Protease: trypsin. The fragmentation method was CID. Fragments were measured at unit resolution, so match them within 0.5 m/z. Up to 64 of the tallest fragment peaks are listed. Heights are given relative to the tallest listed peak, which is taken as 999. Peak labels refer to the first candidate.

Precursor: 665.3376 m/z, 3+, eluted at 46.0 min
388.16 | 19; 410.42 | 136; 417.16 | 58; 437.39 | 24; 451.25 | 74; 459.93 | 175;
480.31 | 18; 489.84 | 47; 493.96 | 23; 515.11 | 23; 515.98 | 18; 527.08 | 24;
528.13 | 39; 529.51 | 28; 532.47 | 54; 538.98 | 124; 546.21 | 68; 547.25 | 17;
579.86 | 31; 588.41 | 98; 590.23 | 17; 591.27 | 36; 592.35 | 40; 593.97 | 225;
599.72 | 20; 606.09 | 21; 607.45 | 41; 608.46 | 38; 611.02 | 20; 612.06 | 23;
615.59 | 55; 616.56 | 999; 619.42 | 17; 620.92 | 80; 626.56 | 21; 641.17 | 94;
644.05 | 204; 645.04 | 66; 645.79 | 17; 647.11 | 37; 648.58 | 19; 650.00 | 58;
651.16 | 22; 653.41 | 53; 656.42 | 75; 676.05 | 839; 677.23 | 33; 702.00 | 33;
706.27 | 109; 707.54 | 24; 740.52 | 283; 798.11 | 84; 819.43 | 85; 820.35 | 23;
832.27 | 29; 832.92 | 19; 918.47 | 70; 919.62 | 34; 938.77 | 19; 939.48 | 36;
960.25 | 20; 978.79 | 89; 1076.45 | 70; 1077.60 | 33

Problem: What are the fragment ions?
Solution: 410.42 b5++, 417.16 y4-H3PO4, 459.93 b6++, 489.84 y6-H3PO4++, 515.11 y4, 538.98 y6++, 546.21 y5-H3PO4, 547.25 y5-H3PO4 isotope, 588.41 y7++, 592.35 b3, 644.05 y5, 645.04 y5 isotope, 676.05 b7++, 702.00 y9++, 706.27 b4, 740.52 b8++, 798.11 b9++, 819.43 b5, 820.35 b5 isotope, 918.47 b6, 919.62 b6 isotope, 1076.45 y6

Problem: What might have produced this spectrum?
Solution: (tmtpro)-DTANLVK(tmtpro)EDS(ph)DV (0.99)

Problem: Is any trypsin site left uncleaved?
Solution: Cleavage did not occur after K7; the total is 1.

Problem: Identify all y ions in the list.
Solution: y4, y5, y6, y7 and y9.

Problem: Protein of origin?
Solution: Low-density lipoprotein receptor-related protein 2 (Lrp2, A2ARV4), residues 4649 to 4660.

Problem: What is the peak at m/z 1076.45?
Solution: The annotation at m/z 1076.45 is y6, which stands for the last 6 residues (KEDSDV), charge 1+.